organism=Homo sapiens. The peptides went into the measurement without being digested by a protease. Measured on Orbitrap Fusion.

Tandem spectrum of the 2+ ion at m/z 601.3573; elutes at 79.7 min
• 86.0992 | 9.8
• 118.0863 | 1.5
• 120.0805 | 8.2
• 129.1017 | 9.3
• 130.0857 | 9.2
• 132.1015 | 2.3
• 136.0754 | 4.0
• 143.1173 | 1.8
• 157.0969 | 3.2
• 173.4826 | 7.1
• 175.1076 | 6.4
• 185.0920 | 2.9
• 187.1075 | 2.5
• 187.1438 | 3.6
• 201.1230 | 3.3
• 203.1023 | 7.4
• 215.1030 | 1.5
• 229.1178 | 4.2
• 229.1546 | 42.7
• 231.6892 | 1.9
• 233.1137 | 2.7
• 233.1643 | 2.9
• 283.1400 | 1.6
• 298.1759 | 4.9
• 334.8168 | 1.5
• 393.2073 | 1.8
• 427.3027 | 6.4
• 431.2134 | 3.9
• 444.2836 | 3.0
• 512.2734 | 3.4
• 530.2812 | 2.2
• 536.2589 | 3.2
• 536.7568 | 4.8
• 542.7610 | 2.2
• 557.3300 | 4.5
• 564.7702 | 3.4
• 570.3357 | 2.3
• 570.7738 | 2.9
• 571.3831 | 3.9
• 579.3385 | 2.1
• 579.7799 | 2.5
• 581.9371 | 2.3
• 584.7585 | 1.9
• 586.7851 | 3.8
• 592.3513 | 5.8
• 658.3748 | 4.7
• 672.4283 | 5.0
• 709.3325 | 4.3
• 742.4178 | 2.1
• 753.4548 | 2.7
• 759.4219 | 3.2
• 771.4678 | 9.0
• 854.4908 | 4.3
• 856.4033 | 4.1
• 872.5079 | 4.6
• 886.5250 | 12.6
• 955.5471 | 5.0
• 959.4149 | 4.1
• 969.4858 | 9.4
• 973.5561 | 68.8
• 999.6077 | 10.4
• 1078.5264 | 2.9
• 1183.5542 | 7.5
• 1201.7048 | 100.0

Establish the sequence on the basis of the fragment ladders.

In neutral form, the 2+ precursor at m/z 601.3573 has a mass of 1200.700 Da.

y ions in order from the C-terminus, measured from water plus a proton (19.018):
y1 132.1015: +113.0837 = L/I
y2 229.1546: +97.0531 = P
y? 571.3831: +342.2285 = an unread stretch
y? 672.4283: +101.0452 = T
y? 886.5250: +214.0967 = possibly D + V
y? 999.6077: +113.0827 = L/I
Subtract the last y ion from the whole peptide (MH+): 202.10 = maybe T + T

Series: b; read from: N-terminus; start: a proton (1.007):
b2 203.1023: +202.0950 = possibly A + M, or C + V, or T + T
b4 431.2134: +228.1111 = possibly D + L/I, or E + V, or M + P
b5 530.2812: +99.0678 = V
b7 759.4219: +229.1407 = possibly K + T
b8 872.5079: +113.0860 = L/I
b9 973.5561: +101.0482 = T
Delta (MH+ - H2O - last b): 210.14 = possibly L/I + P

The complement of y 886.5250 lies 115.02 from b 431.2134: D
The complement of y 571.3831 lies 128.09 from b 759.4219: K

That gives {202.0950}LDVTKLTPL; these steps do not settle the rest. Leu and Ile weigh the same, so both are written L.

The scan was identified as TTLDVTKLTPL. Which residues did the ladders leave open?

202.0950 Da is TT, whose residues add up to 202.095.
The peptide's calculated mass is 1200.697 Da.

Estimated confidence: 0.99
Peak labels: precursor (1201.7048); b9 (973.5561); y2 (229.1546); y8 (886.5250); y9 (999.6077); b2 (203.1023); a2 (175.1076); precursor-H2O++ (592.3513); b9-H2O (955.5471); y6 (672.4283); b3-H2O (298.1759); b8 (872.5079); b8-H2O (854.4908); int LD (229.1178); b4 (431.2134); y5 (571.3831); b5-H2O (512.2734); int VT (201.1230); b7 (759.4219); int TKLT (444.2836); b2-H2O (185.0920); int DV-CO (187.1075); y1 (132.1015); b5 (530.2812); int DV (215.1030)